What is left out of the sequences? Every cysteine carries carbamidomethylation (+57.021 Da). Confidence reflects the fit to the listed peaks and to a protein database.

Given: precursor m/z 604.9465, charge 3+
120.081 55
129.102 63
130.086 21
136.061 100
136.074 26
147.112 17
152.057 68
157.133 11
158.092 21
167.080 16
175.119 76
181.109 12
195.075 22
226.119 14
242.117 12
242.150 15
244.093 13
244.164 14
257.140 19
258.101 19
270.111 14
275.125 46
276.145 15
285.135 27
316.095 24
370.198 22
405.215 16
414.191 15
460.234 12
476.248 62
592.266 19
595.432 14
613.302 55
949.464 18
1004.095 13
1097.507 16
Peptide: EM(ox)GVHFFAAGHHATER (90%)
Mods: oxidation on M2
Elemental formula: C79H113N25O23S
Monoisotopic mass: 1811.8162 Da
Mass error: +0.8 ppm
Share of listed intensity explained: 34%
Bond coverage: 5 of 15
Ion assignments: F immonium = 120.081, y1-NH3 = 158.092, y1 = 175.119, b3-CH4SO = 270.111, b3-H2O = 316.095, y3 = 405.215, y4 = 476.248, y5 = 613.302, y9 = 949.464

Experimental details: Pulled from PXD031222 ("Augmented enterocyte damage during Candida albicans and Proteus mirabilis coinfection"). Species in the dataset: Candida albicans and Proteus mirabilis HI4320. The sample: strain: HI4320; medium: KBM cell culture medium; treatment: none (unconditioned medium); time: 5 h. Enzyme: trypsin. Spectrometer: Q Exactive HF.